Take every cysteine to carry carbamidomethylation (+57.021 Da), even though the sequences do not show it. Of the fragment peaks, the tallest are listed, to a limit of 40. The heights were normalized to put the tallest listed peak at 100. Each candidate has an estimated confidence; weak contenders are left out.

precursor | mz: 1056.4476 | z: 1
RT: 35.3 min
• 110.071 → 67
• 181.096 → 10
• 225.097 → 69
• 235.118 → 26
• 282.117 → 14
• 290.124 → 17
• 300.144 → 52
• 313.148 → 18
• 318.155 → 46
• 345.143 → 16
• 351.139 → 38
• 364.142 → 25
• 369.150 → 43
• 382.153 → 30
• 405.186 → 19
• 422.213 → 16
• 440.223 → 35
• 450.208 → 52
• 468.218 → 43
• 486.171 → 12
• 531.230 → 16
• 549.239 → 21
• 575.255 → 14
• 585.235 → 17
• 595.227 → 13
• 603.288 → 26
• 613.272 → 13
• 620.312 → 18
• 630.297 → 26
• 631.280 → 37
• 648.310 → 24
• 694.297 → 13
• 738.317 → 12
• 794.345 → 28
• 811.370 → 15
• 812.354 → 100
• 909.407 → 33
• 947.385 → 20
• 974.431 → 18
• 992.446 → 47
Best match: M(ox)PHSGSVYY [confident, 99%]
Modifications: oxidation on M1
Chemical formula: C47H65N11O15S
Error: +2.0 ppm
Explained intensity: 47%
Backbone bonds with an ion: 4 of 8
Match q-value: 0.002
Protein match: Nuclear receptor subfamily 4 group A member 2 (NR4A2, P43354)
Protein positions: 114-122
Order taken from the database: S4-V7
Peak annotations: y7 812.354 | imm H 110.071 | prec-CH4SO 992.446 | b3-CH4SO 318.155 | internal HSGS 369.150 | y8 909.407 | b3 382.153 | y7-H2O 794.345 | b7-CH4SO 648.310 | b6-CH4SO 549.239 | b4-CH4SO 405.186 | y2 345.143 | b8-CH4SO 811.370 | internal HSG 282.117 | b7-H2O 694.297 | b6-H2O 595.227 | b2-CH4SO 181.096

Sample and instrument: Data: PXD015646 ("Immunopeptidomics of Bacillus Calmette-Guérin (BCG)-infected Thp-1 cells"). The sample: organism: Homo sapiens infected with Mycobacterium bovis BCG; strain: THP-1; material: macrophage-like cells (PMA-differentiated); treatment: infection with BCG-GFP; extract: HLA class I-bound peptides (W6/32 immunoprecipitation); fraction: pooled even HPLC fractions. Protease digestion: not performed. Instrument used: Orbitrap Fusion Lumos.